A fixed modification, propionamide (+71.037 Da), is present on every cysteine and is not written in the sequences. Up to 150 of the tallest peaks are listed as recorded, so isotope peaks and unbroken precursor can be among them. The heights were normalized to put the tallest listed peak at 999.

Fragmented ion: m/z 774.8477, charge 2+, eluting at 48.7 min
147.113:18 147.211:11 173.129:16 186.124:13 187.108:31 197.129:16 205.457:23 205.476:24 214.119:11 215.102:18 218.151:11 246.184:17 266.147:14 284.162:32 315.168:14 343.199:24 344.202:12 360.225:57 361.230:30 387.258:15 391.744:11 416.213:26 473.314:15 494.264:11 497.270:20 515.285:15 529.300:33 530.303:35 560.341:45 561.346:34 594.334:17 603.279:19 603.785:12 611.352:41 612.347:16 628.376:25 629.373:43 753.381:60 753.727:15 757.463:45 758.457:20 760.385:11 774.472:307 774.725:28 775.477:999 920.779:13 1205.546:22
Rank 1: DVEPSCSGSSLGPDK
Reliability: very likely, 90%
Elemental formula: C62H101N17O27S
Monoisotopic mass: 1547.6774 Da
Error: +2.3 ppm
Intensity explained: 8%
Backbone bonds with an ion: 6 of 14
Protein match: Peroxynitrite isomerase THAP4 (THAP4, Q8WY91)
Taxon: Homo sapiens
Residues whose order the peaks leave open: D1-V2, P4-S7, G8-S10, G12-D14
Marked peaks: 529.300: y5, 187.108: a2, 416.213: y4, 1205.546: y12, 603.279: y12++, 215.102: b2, 147.113: y1, 603.785: y12++ isotope, 760.385: y8

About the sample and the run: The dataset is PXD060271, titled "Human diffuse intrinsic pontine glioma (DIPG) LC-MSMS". Biological source: Homo sapiens. Cleavage enzyme: trypsin. The mass spectrometer used was Q Exactive HF, with HCD as the fragmentation method.